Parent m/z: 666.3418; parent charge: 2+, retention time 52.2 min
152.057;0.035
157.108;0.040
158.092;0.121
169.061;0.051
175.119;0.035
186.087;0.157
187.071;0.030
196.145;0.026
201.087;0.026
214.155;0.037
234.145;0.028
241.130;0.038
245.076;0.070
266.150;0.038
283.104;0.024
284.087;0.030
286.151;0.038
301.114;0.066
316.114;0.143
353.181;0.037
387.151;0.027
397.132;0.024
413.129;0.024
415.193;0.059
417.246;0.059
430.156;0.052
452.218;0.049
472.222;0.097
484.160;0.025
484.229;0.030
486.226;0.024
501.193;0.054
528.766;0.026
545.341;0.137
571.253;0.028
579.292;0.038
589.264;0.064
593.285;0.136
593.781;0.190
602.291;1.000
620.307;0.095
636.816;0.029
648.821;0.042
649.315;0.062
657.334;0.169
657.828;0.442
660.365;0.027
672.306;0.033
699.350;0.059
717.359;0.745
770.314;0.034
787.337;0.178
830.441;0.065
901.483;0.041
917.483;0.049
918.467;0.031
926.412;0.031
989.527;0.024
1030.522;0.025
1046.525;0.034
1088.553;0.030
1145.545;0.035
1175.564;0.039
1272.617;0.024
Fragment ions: 545.34 is y4, 660.37 is y5, 917.48 is y7, 1046.53 is y8, 1175.56 is y9, 286.15 is b2, 415.19 is b3, 486.23 is b4, 672.31 is b5, 787.34 is b6, 472.22 is b7^2, 528.77 is b8^2, 593.29 is b9^2, 770.31 is b6-NH3, 926.41 is b7-NH3, 657.33 is prec-H2O^2, 657.83 is prec-NH3^2, 593.78 is b9^2 M+1
Best candidate: REEAWDRLEK [99%]
Molecular formula: C57H90N18O19 | Theoretical neutral mass: 1330.6630 Da | Share of listed intensity explained: 31% | Bond coverage: 9 of 9 | From protein: 30S ribosomal protein S1 (rpsA, Q5LVA0) | Residues: 95-104 | Order not shown by the fragments: none
Likely co-fragmented peptide: NADEALPPASMSK (2+), giving 186.09 is b2, 234.15 is y2, 301.11 is b3, 430.16 is b4, 452.22 is y4, 501.19 is b5, 620.31 is y6, 717.36 is y7, 830.44 is y8, 901.48 is y9, 1030.52 is y10, 1145.55 is y11

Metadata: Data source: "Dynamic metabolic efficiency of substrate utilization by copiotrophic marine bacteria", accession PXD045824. Species listed for the study: Alteromonas macleodii and Ruegeria pomeroyi DSS-3. Recorded for this sample: strain: DSS-3; material: cells; medium: glucose + acetate. Proteins were subjected to digestion with trypsin. Recorded on Orbitrap Fusion.